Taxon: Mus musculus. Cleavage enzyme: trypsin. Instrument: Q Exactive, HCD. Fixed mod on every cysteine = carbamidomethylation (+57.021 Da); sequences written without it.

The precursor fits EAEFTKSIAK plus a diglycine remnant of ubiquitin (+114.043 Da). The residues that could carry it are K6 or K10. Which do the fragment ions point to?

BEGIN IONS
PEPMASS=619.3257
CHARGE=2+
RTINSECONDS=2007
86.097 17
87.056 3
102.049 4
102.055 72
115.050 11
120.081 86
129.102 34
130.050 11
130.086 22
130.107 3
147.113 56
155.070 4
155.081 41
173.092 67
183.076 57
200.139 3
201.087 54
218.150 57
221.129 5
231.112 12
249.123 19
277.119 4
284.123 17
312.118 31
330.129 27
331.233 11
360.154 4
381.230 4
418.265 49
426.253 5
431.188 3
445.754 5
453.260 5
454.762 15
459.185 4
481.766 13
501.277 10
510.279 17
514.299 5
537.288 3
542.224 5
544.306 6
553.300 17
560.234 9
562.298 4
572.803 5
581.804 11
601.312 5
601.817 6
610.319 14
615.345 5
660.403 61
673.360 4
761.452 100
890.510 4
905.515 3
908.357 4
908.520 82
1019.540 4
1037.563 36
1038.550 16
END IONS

Ion(s) y1 at 147.113, y2 at 218.150 and y4 at 418.265: match for K6, no match for K10. Localized to K6: EAEFTK(gg)SIAK.

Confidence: 0.99
Annotated peaks:
147.113: y1
218.150: y2
331.233: y3
418.265: y4
660.403: y5
761.452: y6
381.230: y6²⁺
908.520: y7
454.762: y7²⁺
1037.563: y8
201.087: b2
330.129: b3
129.102: y1-H2O
130.086: y1-NH3
200.139: y2-H2O
890.510: y7-H2O
445.754: y7-H2O²⁺
510.279: y8-H2O²⁺
183.076: b2-H2O
312.118: b3-H2O
459.185: b4-H2O
560.234: b5-H2O
102.055: a1
173.092: a2
610.319: parent-H2O²⁺
221.129: int. FT-CO
231.112: int. FT-H2O
249.123: int. FT
277.119: int. EF
514.299: int. K(gg)SIA
544.306: int. TK(gg)SI
86.097: imm L/I
120.081: imm F
130.107: y1-H2O+i